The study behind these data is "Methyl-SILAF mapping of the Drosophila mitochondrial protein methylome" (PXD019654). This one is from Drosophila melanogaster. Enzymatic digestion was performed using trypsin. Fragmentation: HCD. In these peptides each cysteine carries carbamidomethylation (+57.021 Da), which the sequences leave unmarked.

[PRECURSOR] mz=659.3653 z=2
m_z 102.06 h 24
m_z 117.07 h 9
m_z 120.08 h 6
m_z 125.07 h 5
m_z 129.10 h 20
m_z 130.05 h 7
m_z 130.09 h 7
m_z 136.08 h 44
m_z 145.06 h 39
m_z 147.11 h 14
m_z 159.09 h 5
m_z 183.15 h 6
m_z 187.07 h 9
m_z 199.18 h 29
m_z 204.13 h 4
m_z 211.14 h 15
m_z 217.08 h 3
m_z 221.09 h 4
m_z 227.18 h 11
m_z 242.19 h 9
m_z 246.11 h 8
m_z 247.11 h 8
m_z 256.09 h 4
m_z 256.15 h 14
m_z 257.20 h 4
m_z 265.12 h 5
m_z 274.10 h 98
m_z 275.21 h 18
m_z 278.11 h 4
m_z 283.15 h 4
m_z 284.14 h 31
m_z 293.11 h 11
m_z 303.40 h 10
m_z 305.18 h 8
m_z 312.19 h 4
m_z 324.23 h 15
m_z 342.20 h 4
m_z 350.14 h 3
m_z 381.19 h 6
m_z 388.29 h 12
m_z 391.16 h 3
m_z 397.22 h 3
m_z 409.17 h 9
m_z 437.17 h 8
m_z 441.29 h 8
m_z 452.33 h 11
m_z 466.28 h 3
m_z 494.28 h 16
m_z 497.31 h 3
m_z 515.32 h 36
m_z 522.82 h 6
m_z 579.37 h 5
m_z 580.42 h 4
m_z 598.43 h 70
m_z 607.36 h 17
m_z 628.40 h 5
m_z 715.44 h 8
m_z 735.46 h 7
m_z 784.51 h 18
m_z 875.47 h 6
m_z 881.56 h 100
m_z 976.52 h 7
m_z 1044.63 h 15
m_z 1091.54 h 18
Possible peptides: {"SGEYPWPIIKK": "99%"}
Modifications: none
Elemental formula: C64H96N14O16
Calculated mass: 1316.7129 Da
Mass error: +2.4 ppm
Explained intensity: 82%
Bonds covered: 8 of 10
From protein: Medium-chain specific acyl-CoA dehydrogenase, mitochondrial (Mcad, Q9VSA3)
Protein positions: 66-76
Observed mass: 1316.716 Da
Peak identities: 102.06: imm E, 117.07: a_2, 129.10: y_1-18, 130.09: y_1-17, 136.08: imm Y, 145.06: b_2, 147.11: y_1, 159.09: imm W, 183.15: PI-28 internal, 187.07: GE internal, 199.18: II-28 internal, 211.14: PI internal, 227.18: II internal, 242.19: IK internal, 246.11: a_3, 256.09: b_3-18, 256.15: PW-28 internal, 257.20: y_2-18, 265.12: EY-28 internal, 274.10: b_3, 275.21: y_2, 284.14: PW internal, 293.11: EY internal, 324.23: PII internal, 350.14: GEY internal, 381.19: PWP internal, 388.29: y_3, 397.22: WPI internal, 409.17: a_4, 437.17: b_4, 441.29: y_7(2+), 452.33: PIIK internal, 494.28: PWPI internal, 522.82: y_8(2+), 598.43: y_5, 607.36: PWPII internal, 735.46: PWPIIK internal, 784.51: y_6, 881.56: y_7, 1044.63: y_8